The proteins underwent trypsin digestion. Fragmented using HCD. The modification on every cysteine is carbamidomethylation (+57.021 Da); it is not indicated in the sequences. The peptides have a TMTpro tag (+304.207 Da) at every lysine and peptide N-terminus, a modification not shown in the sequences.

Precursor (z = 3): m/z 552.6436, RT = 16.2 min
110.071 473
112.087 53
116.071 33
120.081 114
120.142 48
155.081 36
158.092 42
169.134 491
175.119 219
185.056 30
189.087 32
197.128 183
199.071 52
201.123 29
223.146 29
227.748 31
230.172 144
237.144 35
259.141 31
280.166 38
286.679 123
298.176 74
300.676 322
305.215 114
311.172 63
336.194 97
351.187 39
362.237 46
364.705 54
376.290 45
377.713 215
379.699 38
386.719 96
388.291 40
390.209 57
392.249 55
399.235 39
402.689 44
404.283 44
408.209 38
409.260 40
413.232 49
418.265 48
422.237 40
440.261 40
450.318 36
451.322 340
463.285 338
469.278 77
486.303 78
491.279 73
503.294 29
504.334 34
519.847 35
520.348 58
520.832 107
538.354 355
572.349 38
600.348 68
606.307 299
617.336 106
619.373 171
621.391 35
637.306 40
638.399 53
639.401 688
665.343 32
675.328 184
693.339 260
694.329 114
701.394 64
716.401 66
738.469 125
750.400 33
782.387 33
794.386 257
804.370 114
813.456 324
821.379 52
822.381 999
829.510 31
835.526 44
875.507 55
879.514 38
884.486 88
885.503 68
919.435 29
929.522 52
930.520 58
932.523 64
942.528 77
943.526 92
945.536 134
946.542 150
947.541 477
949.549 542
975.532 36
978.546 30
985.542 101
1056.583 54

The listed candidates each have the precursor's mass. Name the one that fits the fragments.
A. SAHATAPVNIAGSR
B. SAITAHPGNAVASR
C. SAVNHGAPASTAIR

A, i.e. SAHATAPVNIAGSR. The matched b and y ions number 16 for A, 6 for B and 5 for C.

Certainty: 99%
Peak assignments: 175.119: y(1), 390.209: y(4), 503.294: y(5), 617.336: y(6), 716.401: y(7), 813.456: y(8), 884.486: y(9), 985.542: y(10), 1056.583: y(11), 392.249: b(1), 463.285: b(2), 600.348: b(3), 300.676: b(3) 2+, 336.194: b(4) 2+, 386.719: b(5) 2+, 422.237: b(6) 2+, 158.092: y(1)-NH3, 377.713: b(5)-H2O 2+, 413.232: b(6)-H2O 2+, 572.349: a(3), 311.172: internal PVN, 110.071: immonium H, 112.087: immonium R-NH3, 305.215: intact tag